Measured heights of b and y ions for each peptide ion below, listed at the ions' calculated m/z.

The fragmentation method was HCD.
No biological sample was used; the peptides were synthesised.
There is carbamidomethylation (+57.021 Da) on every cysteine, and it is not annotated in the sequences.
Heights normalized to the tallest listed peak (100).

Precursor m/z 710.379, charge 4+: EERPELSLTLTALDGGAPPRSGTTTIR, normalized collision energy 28
175.119,"4" "y1"
259.092,"1" "b2"
415.194,"2" "b3"
421.206,"2" "b7^2"
477.748,"3" "b8^2"
494.780,"1" "y9^2"
500.271,"1" "y15^3"
512.246,"1" "b4"
528.272,"17" "b9^2"
543.307,"30" "y10^2"
557.632,"1" "y17^3"
578.825,"6" "y11^2"
584.814,"4" "b10^2"
595.327,"1" "y18^3"
607.336,"15" "y12^2"
635.338,"13" "b11^2"
635.847,"85" "y13^2"
641.289,"1" "b5"
670.856,"5" "b12^2"
693.360,"100" "y14^2"
727.398,"2" "b13^2"
735.400,"1" "y7"
749.902,"70" "y15^2"
754.373,"6" "b6"
785.421,"40" "y16^2"
813.423,"1" "b15^2"
835.945,"51" "y17^2"
841.405,"8" "b7"
892.487,"10" "y18^2"
943.010,"5" "y19^2"
954.489,"11" "b8"
1055.537,"10" "b9"
1168.621,"5" "b10"
1269.668,"1" "b11"
1340.706,"3" "b12"

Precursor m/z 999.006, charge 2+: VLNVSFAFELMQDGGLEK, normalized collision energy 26
147.113,"7" "y1"
213.160,"17" "b2"
276.155,"11" "y2"
327.203,"89" "b3"
389.239,"7" "y3"
426.271,"37" "b4"
446.261,"8" "y4"
503.282,"26" "y5"
513.303,"16" "b5"
618.309,"35" "y6"
660.372,"12" "b6"
731.409,"25" "b7"
746.368,"46" "y7"
786.374,"3" "y14^2"
877.408,"68" "y8"
878.477,"19" "b8"
892.930,"12" "y16^2"
949.472,"3" "y17^2"
990.492,"100" "y9"
1007.520,"24" "b9"
1119.535,"71" "y10"
1251.644,"8" "b11"
1266.604,"97" "y11"
1337.641,"84" "y12"
1484.709,"46" "y13"
1571.741,"75" "y14"
1670.809,"6" "y15"
1784.852,"3" "y16"

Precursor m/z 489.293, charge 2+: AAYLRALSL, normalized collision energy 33
132.102,"40" "y1"
143.081,"33" "b2"
219.134,"63" "y2"
288.169,"2" "b5^2"
306.145,"10" "b3"
323.687,"2" "b6^2"
332.218,"1" "y3"
380.229,"1" "b7^2"
403.255,"1" "y4"
418.255,"2" "y7^2"
419.229,"1" "b4"
423.745,"1" "b8^2"
559.356,"37" "y5"
575.330,"15" "b5"
646.367,"22" "b6"
672.440,"64" "y6"
759.451,"30" "b7"
835.504,"100" "y7"
846.483,"17" "b8"
906.541,"18" "y8"

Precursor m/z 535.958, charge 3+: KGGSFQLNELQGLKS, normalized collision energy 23
106.050,"15" "y1"
234.145,"57" "y2"
239.126,"1" "b5^2"
266.658,"10" "y5^2"
303.156,"51" "b6^2"
323.200,"11" "y6^2"
330.177,"6" "b4"
347.229,"5" "y3"
359.698,"16" "b7^2"
387.721,"5" "y7^2"
404.250,"63" "y4"
416.719,"19" "b8^2"
444.743,"18" "y8^2"
477.246,"28" "b5"
481.241,"68" "b9^2"
501.285,"13" "y9^2"
532.309,"76" "y5"
537.783,"16" "b10^2"
601.812,"11" "b11^2"
605.304,"100" "b6"
630.323,"29" "b12^2"
645.393,"52" "y6"
686.865,"12" "b13^2"
710.875,"4" "y13^2"
718.388,"45" "b7"
750.912,"2" "b14^2"
774.436,"41" "y7"
832.431,"16" "b8"
888.479,"60" "y8"
961.474,"38" "b9"
1001.563,"18" "y9"
1074.558,"10" "b10"
1259.638,"4" "b12"
1372.722,"4" "b13"

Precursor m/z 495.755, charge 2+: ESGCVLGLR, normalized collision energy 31
175.119,"15" "y1"
217.082,"6" "b2"
279.192,"1" "y5^2"
288.203,"5" "y2"
345.224,"87" "y3"
359.207,"8" "y6^2"
387.718,"2" "y7^2"
434.134,"2" "b4"
458.309,"100" "y4"
557.377,"58" "y5"
717.408,"12" "y6"
774.429,"33" "y7"
861.461,"9" "y8"

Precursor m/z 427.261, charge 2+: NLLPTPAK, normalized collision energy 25
147.113,"6" "y1"
218.150,"1" "y2"
228.134,"46" "b2"
257.155,"6" "y5^2"
313.697,"3" "y6^2"
315.203,"33" "y3"
341.218,"35" "b3"
416.250,"5" "y4"
513.303,"100" "y5"
626.387,"80" "y6"
739.471,"3" "y7"

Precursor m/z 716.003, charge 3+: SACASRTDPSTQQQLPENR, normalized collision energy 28
159.076,"5" "b2"
175.119,"2" "y1"
258.132,"9" "y4^2"
289.162,"8" "y2"
314.674,"2" "y5^2"
319.107,"6" "b3"
378.704,"1" "y6^2"
390.144,"2" "b4"
418.204,"2" "y3"
425.180,"2" "b8^2"
442.733,"3" "y7^2"
473.706,"2" "b9^2"
506.762,"3" "y8^2"
515.257,"100" "y4"
517.222,"2" "b10^2"
557.286,"2" "y9^2"
567.746,"2" "b11^2"
628.341,"33" "y5"
631.775,"6" "b12^2"
633.277,"4" "b6"
649.328,"9" "y11^2"
695.804,"12" "b13^2"
734.325,"3" "b7"
756.400,"29" "y6"
759.834,"19" "b14^2"
816.376,"12" "b15^2"
835.416,"1" "y14^2"
849.352,"32" "b8"
878.932,"6" "y15^2"
884.458,"24" "y7"
914.451,"11" "y16^2"
946.405,"3" "b9"
986.445,"3" "b18^2"
994.466,"10" "y17^2"
1012.517,"7" "y8"
1033.437,"9" "b10"
1113.565,"2" "y9"
1134.484,"9" "b11"
1200.597,"1" "y10"
1262.543,"7" "b12"
1297.650,"1" "y11"
1390.602,"3" "b13"

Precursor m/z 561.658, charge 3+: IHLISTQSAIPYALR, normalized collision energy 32
175.119,"6" "y1"
251.150,"7" "b2"
282.679,"1" "b5^2"
288.203,"1" "y2"
310.182,"22" "y5^2"
359.240,"5" "y3"
364.234,"10" "b3"
366.724,"1" "y6^2"
397.232,"2" "b7^2"
440.748,"4" "b8^2"
476.267,"1" "b9^2"
477.318,"7" "b4"
522.303,"10" "y4"
564.350,"3" "b5"
619.356,"100" "y5"
665.398,"4" "b6"
732.440,"8" "y6"
793.457,"5" "b7"
803.477,"4" "y7"
880.489,"4" "b8"
890.509,"6" "y8"
951.526,"11" "b9"
1018.568,"1" "y9"
1064.610,"2" "b10"

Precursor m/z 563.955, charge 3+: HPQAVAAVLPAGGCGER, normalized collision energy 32
175.119,"7" "y1"
181.095,"1" "y3^2"
235.119,"5" "b2"
267.145,"1" "b5^2"
302.664,"4" "b6^2"
304.162,"1" "y2"
318.132,"1" "y6^2"
338.182,"7" "b7^2"
361.183,"2" "y3"
363.178,"1" "b3"
387.716,"2" "b8^2"
402.177,"56" "y8^2"
434.215,"2" "b4"
444.259,"1" "b9^2"
458.719,"3" "y9^2"
521.214,"2" "y4"
533.283,"4" "b5"
578.235,"5" "y5"
604.320,"12" "b6"
635.257,"32" "y6"
675.357,"40" "b7"
706.294,"28" "y7"
774.426,"49" "b8"
803.346,"100" "y8"
887.510,"13" "b9"
916.431,"4" "y9"
1015.499,"1" "y10"

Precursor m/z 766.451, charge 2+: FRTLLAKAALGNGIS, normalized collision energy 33
405.224,"18" "b3"
451.285,"21" "b8^2"
518.309,"17" "b4"
543.345,"16" "b10^2"
571.856,"27" "b11^2"
631.393,"84" "b5"
657.388,"59" "b13^2"
702.430,"100" "b6"
713.930,"29" "b14^2"
830.525,"70" "b7"
901.562,"43" "b8"
972.599,"40" "b9"
1085.683,"42" "b10"
1142.704,"30" "b11"